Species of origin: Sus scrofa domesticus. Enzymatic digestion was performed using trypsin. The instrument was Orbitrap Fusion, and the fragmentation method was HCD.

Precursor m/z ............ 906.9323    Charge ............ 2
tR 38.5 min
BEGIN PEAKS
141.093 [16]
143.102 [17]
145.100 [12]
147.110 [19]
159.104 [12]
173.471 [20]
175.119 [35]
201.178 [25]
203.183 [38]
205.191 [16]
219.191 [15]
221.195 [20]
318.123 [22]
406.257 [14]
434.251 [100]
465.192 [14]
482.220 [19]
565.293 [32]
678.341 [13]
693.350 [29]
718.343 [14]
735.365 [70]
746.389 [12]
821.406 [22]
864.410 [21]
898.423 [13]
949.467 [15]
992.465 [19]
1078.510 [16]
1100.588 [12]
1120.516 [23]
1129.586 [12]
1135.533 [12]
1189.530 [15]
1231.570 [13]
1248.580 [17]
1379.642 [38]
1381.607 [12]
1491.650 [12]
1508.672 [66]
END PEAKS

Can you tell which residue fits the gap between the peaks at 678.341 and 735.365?
Measured gap 57.024 versus residue mass 57.021: a match to glycine (G).

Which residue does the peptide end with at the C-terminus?
Arginine, symbol R.

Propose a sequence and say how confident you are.
[iTRAQ8plex]-EMQQQEGPVFC[Carbamidomethyl]R (0.99)

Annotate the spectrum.
y1 175.12; y2-NH3 318.12; a1 406.26; b1 434.25; y3-NH3 465.19; y3 482.22; b2 565.29; y5 678.34; b3 693.35; y6-NH3 718.34; y6 735.37; b4 821.41; y7 864.41; parent-NH3 2+ 898.42; b5 949.47; y8 992.47; b6 1078.51; y9 1120.52; b7 1135.53; y10-NH3 1231.57; y10 1248.58; y11 1379.64

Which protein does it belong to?
Obscurin (OBSCN, A0A8W4FKS7), residues 5520 to 5531; number of other genes with the same peptide: 8.

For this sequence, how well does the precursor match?
That is an error of -5.6 ppm, since the calculated m/z is 906.9373.

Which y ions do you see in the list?
y1, y3, y5, y6, y7, y8, y9, y10 and y11.

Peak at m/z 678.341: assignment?
That peak, m/z 678.341, is y5: the last 5 residues (PVFCR), charge 1+.